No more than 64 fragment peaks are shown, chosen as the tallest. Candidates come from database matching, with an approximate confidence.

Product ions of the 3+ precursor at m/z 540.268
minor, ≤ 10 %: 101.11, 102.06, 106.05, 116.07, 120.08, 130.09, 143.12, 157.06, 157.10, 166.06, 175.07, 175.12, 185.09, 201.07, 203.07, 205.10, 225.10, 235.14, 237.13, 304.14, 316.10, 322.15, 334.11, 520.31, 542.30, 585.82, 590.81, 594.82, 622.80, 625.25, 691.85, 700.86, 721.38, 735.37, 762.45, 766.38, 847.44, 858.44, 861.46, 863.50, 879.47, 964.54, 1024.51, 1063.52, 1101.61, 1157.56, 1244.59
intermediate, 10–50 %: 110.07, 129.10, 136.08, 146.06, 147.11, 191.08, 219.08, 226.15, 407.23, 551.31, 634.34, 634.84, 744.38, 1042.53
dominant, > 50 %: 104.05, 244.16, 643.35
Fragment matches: {"147.11": "y1", "244.16": "y2", "407.23": "y3", "520.31": "y4", "762.45": "y6", "863.50": "y7", "964.54": "y8", "1101.61": "y9", "551.31": "y9^2+", "594.82": "y10^2+", "643.35": "y11^2+", "700.86": "y12^2+", "744.38": "y13^2+", "219.08": "b2", "334.11": "b3", "129.10": "y1-H2O", "130.09": "y1-NH3", "226.15": "y2-H2O", "542.30": "y9-H2O^2+", "585.82": "y10-H2O^2+", "634.34": "y11-H2O^2+", "691.85": "y12-H2O^2+", "735.37": "y13-H2O^2+", "201.07": "b2-H2O", "316.10": "b3-H2O", "191.08": "a2", "157.10": "int. PS-CO", "175.07": "int. SD-CO", "185.09": "int. PS", "203.07": "int. SD", "225.10": "int. SH", "304.14": "int. PSH-H2O", "322.15": "int. PSH", "101.11": "immonium K", "104.05": "immonium M", "110.07": "immonium H", "136.08": "immonium Y", "634.84": "y11-H2O^2+ isotope"}
Match: MSDPSHTTNKLYPK
How sure: very high
Mods: none | Molecular formula: C70H111N19O23S | Monoisotopic mass: 1617.7821 Da | Intensity explained: 84% | Source protein: Nucleosome-remodeling factor subunit BPTF (BPTF, Q12830) | Organism: Homo sapiens | Neutral mass: 1617.782 Da | Order not fixed by the main ion series: N9-K10

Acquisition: The biological material was derived from Homo sapiens. Sample conditions: method: strong cation exchange fractionation; extract: strong cation exchange peptide fraction; fraction: SCX fraction X. Enzymatic digestion was performed using trypsin. For these spectra the fragmentation method was HCD.